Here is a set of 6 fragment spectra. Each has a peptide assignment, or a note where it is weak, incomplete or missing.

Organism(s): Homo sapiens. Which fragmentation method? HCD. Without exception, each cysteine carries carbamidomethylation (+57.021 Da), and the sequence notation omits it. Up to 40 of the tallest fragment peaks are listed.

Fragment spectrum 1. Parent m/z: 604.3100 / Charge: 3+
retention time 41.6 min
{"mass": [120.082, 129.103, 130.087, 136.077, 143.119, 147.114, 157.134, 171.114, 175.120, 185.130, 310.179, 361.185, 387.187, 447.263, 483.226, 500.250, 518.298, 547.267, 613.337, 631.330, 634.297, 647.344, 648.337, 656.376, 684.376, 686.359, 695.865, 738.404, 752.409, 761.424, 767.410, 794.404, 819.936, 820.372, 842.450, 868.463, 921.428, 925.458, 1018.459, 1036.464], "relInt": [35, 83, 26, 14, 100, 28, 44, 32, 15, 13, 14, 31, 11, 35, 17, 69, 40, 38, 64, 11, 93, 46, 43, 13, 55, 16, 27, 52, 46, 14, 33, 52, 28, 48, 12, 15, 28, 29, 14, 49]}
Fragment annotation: 120.082 [Imm-F] | 129.103 [y1-H2O+] | 130.087 [y1-NH3+] | 147.114 [y1+] | 447.263 [y4+] | 483.226 [b4-NH3+] | 500.250 [b4+] | 518.298 [y5+] | 613.337 [b5+] | 647.344 [y6+] | 656.376 [a6+] | 684.376 [b6+] | 767.410 [b7-H2O+] | 794.404 [y7+] | 868.463 [b8-H2O+] | 925.458 [y8+]
Best match: RDIDLATTMFEAGKDK
Confidence: almost certain
Modifications: none
Bonds covered: 9 of 15
Protein: PDZ domain-containing protein GIPC2 (GIPC2, Q8TF65)
Observed mass: 1809.908 Da

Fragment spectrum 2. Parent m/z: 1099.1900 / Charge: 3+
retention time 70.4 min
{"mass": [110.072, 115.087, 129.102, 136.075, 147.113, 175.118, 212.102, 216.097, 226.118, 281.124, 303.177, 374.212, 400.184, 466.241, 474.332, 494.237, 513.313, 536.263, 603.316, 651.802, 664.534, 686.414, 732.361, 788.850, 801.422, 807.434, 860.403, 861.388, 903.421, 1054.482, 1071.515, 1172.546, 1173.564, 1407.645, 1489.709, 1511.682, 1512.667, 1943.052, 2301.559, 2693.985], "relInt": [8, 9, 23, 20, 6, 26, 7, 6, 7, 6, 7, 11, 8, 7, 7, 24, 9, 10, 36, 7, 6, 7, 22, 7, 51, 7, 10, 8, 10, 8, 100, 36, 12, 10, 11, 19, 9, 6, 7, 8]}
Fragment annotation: 110.072 [Imm-H] | 115.087 [a2+] | 175.118 [y1+] | 212.102 [internal PN] | 216.097 [internal NT] | 226.118 [internal PQ] | 303.177 [y2+] | 374.212 [y3+] | 400.184 [internal TPSN] | 466.241 [a5+] | 494.237 [b5+] | 536.263 [y9++] | 603.316 [y5+] | 651.802 [y11-NH3++] | 732.361 [y6+] | 801.422 [b8+] | 903.421 [y16++] | 1054.482 [y9-NH3+] | 1071.515 [y9+] | 1489.709 [b15+]
Best match: AAVDHPPLPQTSSSTPSNTSFTPNQETQAQR picked at isotope +1
Confidence: more likely than not
Other contenders: AAVDHPPLPQ[Deamidated]TSSSTPSNTSFTPNQETQAQR (less likely); AAVDHPPLPQTSSSTPSN[Deamidated]TSFTPNQETQAQR (less likely)
Protein: Myeloid cell nuclear differentiation antigen (MNDA, P41218)
Observed mass: 3294.548 Da (M+1 peak)

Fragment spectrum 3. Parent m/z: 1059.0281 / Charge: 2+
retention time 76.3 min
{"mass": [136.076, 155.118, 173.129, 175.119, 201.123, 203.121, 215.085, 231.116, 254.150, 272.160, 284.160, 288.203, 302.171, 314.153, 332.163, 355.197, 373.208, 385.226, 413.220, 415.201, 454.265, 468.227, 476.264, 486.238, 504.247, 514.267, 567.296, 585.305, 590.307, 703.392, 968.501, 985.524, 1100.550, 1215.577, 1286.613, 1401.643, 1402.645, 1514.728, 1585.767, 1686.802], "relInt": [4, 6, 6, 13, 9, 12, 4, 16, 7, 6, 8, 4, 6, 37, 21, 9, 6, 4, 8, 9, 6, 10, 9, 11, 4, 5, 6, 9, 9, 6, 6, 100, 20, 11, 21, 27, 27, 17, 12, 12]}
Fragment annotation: 173.129 [internal TV-CO] | 175.119 [y1+] | 201.123 [internal TV] | 203.121 [a2+] | 231.116 [b2+] | 254.150 [internal VTA-H2O] | 272.160 [internal VTA] | 284.160 [internal TVT-H2O] | 288.203 [y2+] | 302.171 [internal TVT] | 314.153 [b3-H2O+] | 332.163 [b3+] | 373.208 [internal TVTA] | 413.220 [b4-H2O+] | 476.264 [y4+] | 514.267 [b5-H2O+] | 585.305 [b6-H2O+] | 590.307 [y5+] | 703.392 [y6+] | 968.501 [y9-NH3+] | 985.524 [y9+] | 1100.550 [y10+] | 1215.577 [y11+] | 1286.613 [y12+] | 1401.643 [y13+] | 1402.645 [y13+ M+1] | 1514.728 [y14+] | 1585.767 [y15+] | 1686.802 [y16+]
Best match: VMTVTAIDADDPNALNGMLR
Confidence: almost certain
Modifications: none
Bonds covered: 15 of 19
Protein: Cadherin-2 (CDH2, P19022)
Observed mass: 2116.042 Da

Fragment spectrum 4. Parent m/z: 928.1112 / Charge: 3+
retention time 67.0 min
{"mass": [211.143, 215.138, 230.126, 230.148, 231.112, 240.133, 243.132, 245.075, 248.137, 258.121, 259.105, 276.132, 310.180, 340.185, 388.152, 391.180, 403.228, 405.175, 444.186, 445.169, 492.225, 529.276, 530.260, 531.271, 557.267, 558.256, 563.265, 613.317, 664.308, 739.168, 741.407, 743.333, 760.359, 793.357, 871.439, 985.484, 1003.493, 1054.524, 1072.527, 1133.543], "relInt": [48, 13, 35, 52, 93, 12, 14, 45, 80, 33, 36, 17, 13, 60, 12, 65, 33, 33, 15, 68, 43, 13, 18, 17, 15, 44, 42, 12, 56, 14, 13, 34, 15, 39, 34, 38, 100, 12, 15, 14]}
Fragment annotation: 211.143 [internal PL] | 215.138 [internal LE-CO] | 230.148 [internal TK] | 243.132 [internal LE] | 245.075 [y2-H2O+] | 248.137 [a2+] | 258.121 [b2-H2O+] | 259.105 [b2-NH3+] | 276.132 [b2+] | 340.185 [internal EPL] | 388.152 [b3-NH3+] | 391.180 [y3+] | 405.175 [b3+] | 444.186 [b4-H2O+] | 445.169 [b4-NH3+] | 492.225 [y4+] | 557.267 [b5-H2O+] | 558.256 [b5-NH3+] | 563.265 [y5+] | 613.317 [internal PLETAT] | 664.308 [y6+] | 743.333 [b7-H2O+] | 793.357 [y7+] | 871.439 [b8-H2O+] | 985.484 [b9-NH3+] | 1003.493 [y9+] | 1072.527 [b10-NH3+]
Best match: QFEGLADKLSFGLEDEPLETATKEN[Deamidated]
Confidence: highly likely
Modifications: deamidation on N25
Bonds covered: 8 of 24
Protein: Erlin-2 (ERLIN2, O94905)
Observed mass: 2781.312 Da

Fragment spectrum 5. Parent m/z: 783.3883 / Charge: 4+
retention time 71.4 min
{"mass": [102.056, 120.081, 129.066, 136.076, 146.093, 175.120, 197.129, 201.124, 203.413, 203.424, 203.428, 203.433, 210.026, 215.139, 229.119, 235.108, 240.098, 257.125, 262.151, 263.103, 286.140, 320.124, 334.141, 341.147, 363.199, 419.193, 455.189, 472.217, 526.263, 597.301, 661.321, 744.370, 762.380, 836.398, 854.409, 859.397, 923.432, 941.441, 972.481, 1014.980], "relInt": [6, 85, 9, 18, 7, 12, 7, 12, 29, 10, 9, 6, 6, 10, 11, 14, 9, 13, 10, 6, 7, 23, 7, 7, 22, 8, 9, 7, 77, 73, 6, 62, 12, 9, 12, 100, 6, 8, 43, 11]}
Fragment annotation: 102.056 [Imm-E] | 120.081 [Imm-F] | 136.076 [Imm-Y] | 175.120 [y1+] | 197.129 [internal TI-H2O] | 201.124 [internal IS] | 215.139 [internal TI] | 229.119 [internal DI] | 235.108 [internal AY] | 262.151 [y2+] | 263.103 [internal DF] | 286.140 [internal GDI] | 320.124 [internal FGD] | 334.141 [internal DFA] | 363.199 [y3+] | 419.193 [internal VFGD] | 526.263 [y4+] | 597.301 [y5+] | 744.370 [y6+] | 859.397 [y7+] | 972.481 [y8+] | 1014.980 [b19-NH3++]
Best match: [Carbamyl]-AGGSRELEMHTISSKVFGDILDFAYTSR
Confidence: highly likely
Modifications: carbamylation on the N-terminus
Bonds covered: 8 of 27
Protein: POZ-, AT hook-, and zinc finger-containing protein 1 (PATZ1, Q9HBE1)
Observed mass: 3129.524 Da

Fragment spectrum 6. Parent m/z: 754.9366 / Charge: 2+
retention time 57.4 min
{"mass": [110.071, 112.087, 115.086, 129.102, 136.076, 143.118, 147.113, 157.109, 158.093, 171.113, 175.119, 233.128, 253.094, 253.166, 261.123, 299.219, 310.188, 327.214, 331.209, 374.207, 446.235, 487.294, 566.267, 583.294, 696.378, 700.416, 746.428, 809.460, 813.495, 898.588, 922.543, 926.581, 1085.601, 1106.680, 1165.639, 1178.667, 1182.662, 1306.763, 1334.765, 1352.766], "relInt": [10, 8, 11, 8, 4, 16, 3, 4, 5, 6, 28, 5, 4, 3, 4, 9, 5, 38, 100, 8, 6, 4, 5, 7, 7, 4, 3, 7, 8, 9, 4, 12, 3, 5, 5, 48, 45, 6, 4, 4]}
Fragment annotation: 110.071 [Imm-H] | 112.087 [Imm-R-NH3] | 136.076 [Imm-Y] | 143.118 [a2+] | 157.109 [y1-H2O+] | 158.093 [y1-NH3+] | 171.113 [b2+] | 175.119 [y1+] | 233.128 [internal PY-CO] | 253.094 [internal HD] | 261.123 [internal PY] | 299.219 [a3+] | 310.188 [b3-NH3+] | 327.214 [b3+] | 331.209 [y3+] | 374.207 [internal PYL] | 446.235 [y4+] | 487.294 [internal PYLL] | 566.267 [y5-NH3+] | 583.294 [y5+] | 696.378 [y6+] | 700.416 [b6+] | 746.428 [p-NH3++] | 809.460 [y7+] | 813.495 [b7+] | 898.588 [a8+] | 922.543 [y8+] | 926.581 [b8+] | 1085.601 [y9+] | 1165.639 [y10-NH3+] | 1178.667 [b10+] | 1182.662 [y10+] | 1306.763 [a12+] | 1334.765 [b12+]
Best match: GLRPYLLIHDGVR
Confidence: almost certain
Modifications: none
Bonds covered: 10 of 12
Protein: Phospholysine phosphohistidine inorganic pyrophosphate phosphatase (LHPP, Q9H008)
Observed mass: 1507.859 Da